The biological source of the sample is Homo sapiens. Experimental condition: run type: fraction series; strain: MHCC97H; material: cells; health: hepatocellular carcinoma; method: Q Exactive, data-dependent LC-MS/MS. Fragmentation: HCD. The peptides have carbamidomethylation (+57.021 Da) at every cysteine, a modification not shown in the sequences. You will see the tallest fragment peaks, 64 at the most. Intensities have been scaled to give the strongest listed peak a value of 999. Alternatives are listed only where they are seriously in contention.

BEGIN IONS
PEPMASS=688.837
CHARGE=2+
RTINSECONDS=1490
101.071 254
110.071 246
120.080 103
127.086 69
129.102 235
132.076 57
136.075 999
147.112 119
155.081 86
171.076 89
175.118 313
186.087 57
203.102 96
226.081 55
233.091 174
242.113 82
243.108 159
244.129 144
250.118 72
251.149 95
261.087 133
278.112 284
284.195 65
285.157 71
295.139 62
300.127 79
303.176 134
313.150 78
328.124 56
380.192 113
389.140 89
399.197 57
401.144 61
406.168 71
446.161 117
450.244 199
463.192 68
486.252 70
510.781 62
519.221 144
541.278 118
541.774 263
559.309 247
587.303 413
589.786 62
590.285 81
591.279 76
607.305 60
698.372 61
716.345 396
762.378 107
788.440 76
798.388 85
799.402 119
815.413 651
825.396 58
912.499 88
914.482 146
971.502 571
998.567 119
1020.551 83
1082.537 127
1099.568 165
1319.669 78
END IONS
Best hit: YNQGVVEHFQR, probability 0.99
Modifications: none | Monoisotopic mass: 1375.6633 Da | Protein: 1-phosphatidylinositol 4,5-bisphosphate phosphodiesterase eta-1 (PLCH1, Q4KWH8) | Residues: 1392-1402 | Protein's organism: Homo sapiens | Precursor neutral mass: 1375.659 Da | Order not fixed by the main ion series: none
Fragment matches: 101.071 Imm-Q, 110.071 Imm-H, 120.080 Imm-F, 136.075 Imm-Y, 175.118 y1, 186.087 internal-QG, 243.108 internal-NQ, 250.118 a2, 261.087 b2-NH3, 278.112 b2, 285.157 internal-QGV, 300.127 internal-NQG, 303.176 y2, 389.140 b3-NH3, 399.197 internal-NQGV, 406.168 b3, 446.161 b4-NH3, 450.244 y3, 463.192 b4, 486.252 y8(2+), 541.278 y9-H2O(2+), 541.774 y9-NH3(2+), 587.303 y4, 607.305 y10(2+), 716.345 y5, 798.388 y6-NH3, 815.413 y6, 914.482 y7, 971.502 y8, 1082.537 y9-NH3, 1099.568 y9